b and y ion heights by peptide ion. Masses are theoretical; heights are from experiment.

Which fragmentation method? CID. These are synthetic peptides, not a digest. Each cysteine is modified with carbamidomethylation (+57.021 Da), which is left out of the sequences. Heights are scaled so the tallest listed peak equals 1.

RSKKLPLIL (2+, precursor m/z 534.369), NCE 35
> 244.140 0.01 b2
> 245.186 0.02 y2
> 250.669 0.01 b4^2
> 307.211 0.01 b5^2
> 355.737 0.02 b6^2
> 358.270 0.01 y3
> 372.235 0.02 b3
> 412.279 0.18 b7^2
> 455.323 0.10 y4
> 456.318 0.01 y8^2
> 468.821 1.00 b8^2
> 500.330 0.03 b4
> 568.407 0.01 y5
> 613.414 0.13 b5
> 696.502 0.01 y6
> 710.467 0.01 b6
> 823.551 0.04 b7
> 824.597 0.02 y7
> 911.629 0.01 y8
> 936.635 0.01 b8

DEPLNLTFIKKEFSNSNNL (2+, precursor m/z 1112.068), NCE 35
> 342.130 0.01 b3
> 360.188 0.01 y3
> 447.220 0.02 y4
> 455.214 0.03 b4
> 561.263 0.03 y5
> 569.257 0.03 b5
> 586.322 0.01 b10^2
> 647.344 0.04 y11^2
> 648.295 0.07 y6
> 650.369 0.02 b11^2
> 682.341 0.09 b6
> 771.402 0.04 y13^2
> 783.388 0.08 b7
> 788.424 0.01 b13^2
> 795.363 0.08 y7
> 884.965 0.11 y15^2
> 888.962 0.09 b15^2
> 924.406 0.10 y8
> 930.457 0.06 b8
> 932.478 0.07 b16^2
> 941.507 0.05 y16^2
> 990.033 0.83 y17^2
> 1043.541 0.12 b9
> 1046.521 0.73 b18^2
> 1052.501 0.29 y9
> 1054.555 1.00 y18^2
> 1171.636 0.01 b10
> 1180.596 0.29 y10
> 1293.680 0.16 y11
> 1299.731 0.10 b11
> 1428.773 0.15 b12
> 1440.748 0.14 y12
> 1541.796 0.20 y13
> 1575.842 0.13 b13
> 1654.880 0.06 y14
> 1662.874 0.04 b14
> 1768.923 0.03 y15
> 1776.917 0.03 b15
> 1863.949 0.01 b16
> 1882.007 0.01 y16
> 1977.992 0.01 b17
> 1979.060 0.01 y17

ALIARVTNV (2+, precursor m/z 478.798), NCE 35
> 185.128 0.29 b2
> 232.129 0.42 y2
> 263.179 0.01 b5^2
> 298.213 0.20 b3
> 312.713 0.01 b6^2
> 333.177 0.17 y3
> 363.237 0.01 b7^2
> 369.250 0.09 b4
> 386.737 0.91 y7^2
> 420.259 1.00 b8^2
> 432.245 0.11 y4
> 443.279 0.04 y8^2
> 525.351 0.16 b5
> 588.346 0.20 y5
> 624.419 0.30 b6
> 659.383 0.70 y6
> 725.467 0.86 b7
> 772.468 0.94 y7
> 839.510 0.19 b8
> 885.552 0.01 y8

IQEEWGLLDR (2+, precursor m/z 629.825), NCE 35
> 242.150 0.23 b2
> 287.171 0.01 y5^2
> 290.146 0.08 y2
> 371.193 0.09 b3
> 380.211 0.01 y6^2
> 403.230 0.18 y3
> 444.732 0.01 y7^2
> 500.235 0.12 b4
> 509.254 0.01 y8^2
> 516.314 0.09 y4
> 573.283 0.52 y9^2
> 573.336 0.52 y5
> 686.314 0.13 b5
> 743.336 0.03 b6
> 759.415 0.33 y6
> 856.420 0.11 b7
> 888.457 0.25 y7
> 969.504 0.07 b8
> 1017.500 1.00 y8
> 1084.531 0.04 b9
> 1145.559 0.01 y9

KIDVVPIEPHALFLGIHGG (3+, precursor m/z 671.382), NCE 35
> 192.106 0.01 y4^2
> 220.616 0.01 y5^2
> 242.186 0.02 b2
> 270.120 0.15 y3
> 277.158 0.01 y6^2
> 278.179 0.01 b5^2
> 326.705 0.01 b6^2
> 357.213 0.07 b3
> 383.204 0.02 y4
> 383.247 0.02 b7^2
> 407.235 0.01 y8^2
> 440.225 0.12 y5
> 442.753 0.01 y9^2
> 456.282 0.06 b4
> 496.295 0.02 b9^2
> 511.283 0.14 y10^2
> 553.309 0.11 y6
> 555.350 0.31 b5
> 559.809 0.67 y11^2
> 600.343 0.15 b11^2
> 624.330 0.06 y12^2
> 652.403 0.05 b6
> 656.885 0.07 b12^2
> 680.872 0.03 y13^2
> 700.378 0.21 y7
> 729.399 0.92 y14^2
> 730.419 1.00 b13^2
> 765.487 0.07 b7
> 778.933 0.26 y15^2
> 786.961 0.15 b14^2
> 813.462 0.26 y8
> 815.472 0.18 b15^2
> 828.467 0.19 y16^2
> 872.014 0.57 b16^2
> 884.499 0.30 y9
> 885.981 0.48 y17^2
> 894.529 0.72 b8
> 940.543 0.01 b17^2
> 942.523 0.59 y18^2
> 991.582 0.03 b9
> 1021.558 0.04 y10
> 1118.611 0.22 y11
> 1128.641 0.01 b10
> 1199.678 0.01 b11
> 1247.653 0.03 y12
> 1312.762 0.01 b12
> 1360.737 0.01 y13
> 1457.790 0.10 y14
> 1459.831 0.02 b13
> 1556.858 0.01 y15
> 1572.915 0.01 b14
> 1629.936 0.01 b15
> 1655.927 0.01 y16

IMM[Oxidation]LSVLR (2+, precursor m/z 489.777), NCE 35
> 175.119 0.05 y1
> 245.132 0.21 b2
> 288.203 0.09 y2
> 367.715 0.22 y6^2
> 387.271 0.13 y3
> 392.167 0.25 b3
> 433.235 0.33 y7^2
> 474.303 0.30 y4
> 505.251 0.09 b4
> 587.388 0.44 y5
> 592.283 0.05 b5
> 691.352 0.02 b6
> 734.423 1.00 y6
> 804.436 0.03 b7
> 865.463 0.09 y7

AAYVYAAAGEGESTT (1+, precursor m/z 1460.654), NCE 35
> 568.277 0.05 b5
> 623.252 0.01 y6
> 639.314 0.11 b6
> 680.273 0.08 y7
> 710.351 0.24 b7
> 751.310 0.17 y8
> 781.388 0.46 b8
> 822.348 0.17 y9
> 838.409 0.19 b9
> 893.385 0.08 y10
> 967.452 0.74 b10
> 1024.473 0.17 b11
> 1056.448 0.19 y11
> 1153.516 1.00 b12
> 1155.516 0.07 y12
> 1240.548 0.43 b13
> 1318.580 0.05 y13
> 1341.596 0.32 b14
> 1389.617 0.01 y14

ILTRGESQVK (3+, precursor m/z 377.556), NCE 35
> 147.113 0.01 y1
> 187.624 0.01 y3^2
> 227.175 0.08 b2
> 231.140 0.01 y4^2
> 242.666 0.01 b4^2
> 246.181 0.01 y2
> 271.176 0.01 b5^2
> 324.172 0.01 y6^2
> 328.223 0.01 b3
> 335.698 0.01 b6^2
> 402.222 0.01 y7^2
> 443.243 0.01 b8^2
> 452.746 1.00 y8^2
> 461.272 0.01 y4
> 484.324 0.01 b4
> 492.777 0.01 b9^2
> 509.288 0.47 y9^2
> 541.346 0.01 b5
> 590.314 0.01 y5
> 647.336 0.01 y6
> 670.388 0.01 b6
> 757.420 0.01 b7
> 803.437 0.01 y7
> 885.479 0.01 b8

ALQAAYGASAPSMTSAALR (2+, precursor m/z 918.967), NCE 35
> 288.203 0.01 y2
> 313.187 0.01 b3
> 359.240 0.01 y3
> 384.224 0.01 b4
> 430.277 0.01 y4
> 455.261 0.03 b5
> 467.245 0.01 y9^2
> 517.309 0.04 y5
> 546.279 0.01 y11^2
> 610.309 0.01 y13^2
> 618.325 0.13 b6
> 618.357 0.13 y6
> 675.346 0.04 b7
> 727.359 0.01 y15^2
> 746.383 0.19 b8
> 749.397 0.02 y7
> 826.907 0.04 y17^2
> 833.415 0.15 b9
> 836.429 0.03 y8
> 883.449 0.01 y18^2
> 904.452 0.15 b10
> 933.482 1.00 y9
> 1001.505 0.01 b11
> 1004.519 0.30 y10
> 1088.537 0.01 b12
> 1091.551 0.30 y11
> 1162.589 0.09 y12
> 1219.578 0.26 b13
> 1219.610 0.26 y13
> 1320.625 0.01 b14
> 1382.673 0.10 y14
> 1407.657 0.01 b15
> 1453.710 0.03 y15
> 1478.694 0.03 b16
> 1524.748 0.01 y16
> 1549.732 0.02 b17
> 1662.816 0.02 b18

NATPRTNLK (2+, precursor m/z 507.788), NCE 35
> 147.113 0.07 y1
> 186.087 0.20 b2
> 238.147 0.01 y4^2
> 260.197 0.06 y2
> 287.135 0.11 b3
> 316.198 0.01 y5^2
> 364.724 0.12 y6^2
> 374.240 0.05 y3
> 378.193 0.03 b7^2
> 384.188 0.03 b4
> 415.248 0.55 y7^2
> 434.735 0.06 b8^2
> 450.767 0.10 y8^2
> 475.287 0.11 y4
> 540.289 0.02 b5
> 631.389 0.02 y5
> 641.337 0.05 b6
> 728.441 1.00 y6
> 755.379 0.17 b7
> 829.489 0.39 y7
> 868.464 0.54 b8
> 900.526 0.05 y8

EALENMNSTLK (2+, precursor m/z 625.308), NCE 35
> 201.087 0.07 b2
> 260.197 0.18 y2
> 314.171 0.08 b3
> 347.184 0.06 y6^2
> 361.245 0.15 y3
> 404.205 0.03 y7^2
> 443.214 0.12 b4
> 448.277 0.25 y4
> 468.726 0.09 y8^2
> 525.268 0.59 y9^2
> 557.257 0.10 b5
> 560.787 0.14 y10^2
> 562.320 0.62 y5
> 688.297 0.12 b6
> 693.360 0.49 y6
> 802.340 0.07 b7
> 807.403 1.00 y7
> 889.372 0.07 b8
> 936.445 0.50 y8
> 990.420 0.13 b9
> 1049.530 0.19 y9
> 1103.504 0.13 b10
> 1120.567 0.02 y10

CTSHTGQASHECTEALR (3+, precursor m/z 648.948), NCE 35
> 262.086 0.14 b2
> 288.203 0.03 y2
> 295.169 0.01 y5^2
> 349.118 0.10 b3
> 359.240 0.21 y3
> 375.184 0.01 y6^2
> 422.174 0.01 b8^2
> 439.705 0.01 y7^2
> 465.690 0.09 b9^2
> 486.177 0.10 b4
> 488.283 0.13 y4
> 508.235 0.48 y8^2
> 534.220 0.35 b10^2
> 551.751 0.29 y9^2
> 587.224 0.33 b5
> 587.269 0.33 y10^2
> 589.330 0.39 y5
> 598.741 0.35 b11^2
> 644.246 0.11 b6
> 678.756 0.07 b12^2
> 679.810 0.72 y12^2
> 729.280 0.07 b13^2
> 730.333 1.00 y13^2
> 749.361 0.79 y6
> 772.304 0.04 b7
> 793.802 0.15 b14^2
> 798.863 0.38 y14^2
> 829.320 0.19 b15^2
> 842.379 0.85 y15^2
> 843.341 0.35 b8
> 878.404 0.80 y7
> 885.862 0.22 b16^2
> 930.373 0.14 b9
> 1015.463 0.16 y8
> 1102.495 0.09 y9
> 1173.532 0.03 y10
> 1301.590 0.01 y11
> 1358.612 0.01 y12
> 1457.553 0.01 b13
> 1459.659 0.01 y13

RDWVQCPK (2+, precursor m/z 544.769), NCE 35
> 244.166 0.41 y2
> 266.631 0.01 y4^2
> 272.135 0.18 b2
> 279.145 0.01 b4^2
> 316.165 0.01 y5^2
> 343.174 0.05 b5^2
> 404.196 0.26 y3
> 409.205 0.01 y6^2
> 423.190 0.06 b6^2
> 458.215 0.06 b3
> 466.718 0.01 y7^2
> 471.716 0.02 b7^2
> 532.255 0.08 y4
> 557.283 0.23 b4
> 631.323 0.05 y5
> 685.342 0.54 b5
> 817.403 0.52 y6
> 845.372 1.00 b6
> 932.429 0.08 y7
> 942.425 0.01 b7